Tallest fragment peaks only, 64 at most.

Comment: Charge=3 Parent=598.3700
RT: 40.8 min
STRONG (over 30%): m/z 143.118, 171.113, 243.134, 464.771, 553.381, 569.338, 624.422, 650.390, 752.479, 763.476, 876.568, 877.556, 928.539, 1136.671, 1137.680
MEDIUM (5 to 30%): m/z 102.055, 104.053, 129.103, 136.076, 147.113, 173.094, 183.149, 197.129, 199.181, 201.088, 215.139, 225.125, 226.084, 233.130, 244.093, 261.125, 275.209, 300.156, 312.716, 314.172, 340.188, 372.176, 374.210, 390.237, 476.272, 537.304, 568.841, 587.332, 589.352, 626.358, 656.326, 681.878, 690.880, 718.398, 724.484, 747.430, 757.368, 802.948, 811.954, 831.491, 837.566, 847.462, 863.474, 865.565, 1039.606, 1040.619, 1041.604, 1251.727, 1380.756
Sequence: RIIGLAQLPLEISLEK
Est. probability: 0.99
Other contenders: n/a
Modified residues: none; Monoisotopic mass: 1792.0822 Da; Precursor error: +3.3 ppm; Matched intensity: 29%; Protein match: Aminoglycoside phosphotransferase (Celly_1374, F0RHT7); Position in protein: 299-314; Species: Cellulophaga lytica; Residues whose order the peaks leave open: R1-L5, S13-E15
Interpreted peaks: 147.11: y1+, 476.27: y4+, 589.35: y5+, 718.40: y6+, 831.49: y7+, 928.54: y8+, 464.77: y8++, 553.38: b5+, 624.42: b6+, 312.72: b6++, 752.48: b7+, 865.57: b8+, 129.10: y1-H2O+, 724.48: a7+, 837.57: a8+, 340.19: internal PLE, 102.06: E immonium

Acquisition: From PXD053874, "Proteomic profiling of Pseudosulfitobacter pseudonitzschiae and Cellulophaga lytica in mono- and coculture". Species listed for the study: Cellulophaga lytica and Pseudosulfitobacter pseudonitzschiae. Conditions of this sample: material: cells from agar colonies; medium: RMAR agar (1.2% agar). Enzyme: trypsin. Fragmentation: HCD; instrument: Orbitrap Exploris 480.